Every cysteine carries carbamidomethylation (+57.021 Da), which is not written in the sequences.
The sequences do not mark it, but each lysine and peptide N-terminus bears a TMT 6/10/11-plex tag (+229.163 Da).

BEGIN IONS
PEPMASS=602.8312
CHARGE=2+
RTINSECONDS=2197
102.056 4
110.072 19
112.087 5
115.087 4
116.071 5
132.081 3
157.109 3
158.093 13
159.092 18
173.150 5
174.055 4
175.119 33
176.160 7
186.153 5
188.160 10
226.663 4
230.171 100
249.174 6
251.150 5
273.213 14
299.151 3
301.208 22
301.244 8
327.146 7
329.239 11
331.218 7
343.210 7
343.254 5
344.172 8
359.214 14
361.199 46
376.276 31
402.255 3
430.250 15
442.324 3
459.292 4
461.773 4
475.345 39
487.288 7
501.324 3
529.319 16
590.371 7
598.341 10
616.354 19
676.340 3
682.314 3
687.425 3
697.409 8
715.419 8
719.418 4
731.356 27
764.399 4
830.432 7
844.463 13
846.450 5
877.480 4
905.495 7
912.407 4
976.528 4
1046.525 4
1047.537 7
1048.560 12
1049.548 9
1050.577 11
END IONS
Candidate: EAVSVEWR (0.99)
Modifications: only the fixed ones; Elemental formula: C51[13C]4H86N13[15N]O16; Calculated mass: 1203.6451 Da; Precursor error: +2.3 ppm; Explained intensity: 50%; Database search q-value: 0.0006; Protein: Obscurin (Obscn, A2AAJ9); Location: 4950-4957; Measured neutral mass: 1203.648 Da; Order not fixed by the main ion series: none
Identified fragments: 102.06 [imm. E], 112.09 [imm. R-NH3], 157.11 [y1-H2O], 158.09 [y1-NH3], 159.09 [imm. W], 175.12 [y1], 230.17 [cleaved tag], 331.22 [a1], 344.17 [y2-NH3], 359.21 [b1], 361.20 [y2], 402.26 [a2], 430.25 [b2], 501.32 [a3], 529.32 [b3], 598.34 [b4-H2O], 616.35 [b4], 676.34 [y5], 687.43 [a5], 697.41 [b5-H2O], 715.42 [b5], 844.46 [b6], 846.45 [y7]

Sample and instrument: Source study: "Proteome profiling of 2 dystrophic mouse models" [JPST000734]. The sample derives from Mus musculus. Sample details: strain: C57BL/6 background; material: tibialis anterior muscle; health: mixed: healthy and Duchenne muscular dystrophy models; time: 80 weeks of age; multiplexed genotypes: wild type, mdx, mdx52 (3 mice each); fraction: IEF fraction 44. Protease used: trypsin. For these measurements the instrument was Q Exactive and fragmentation was done by HCD.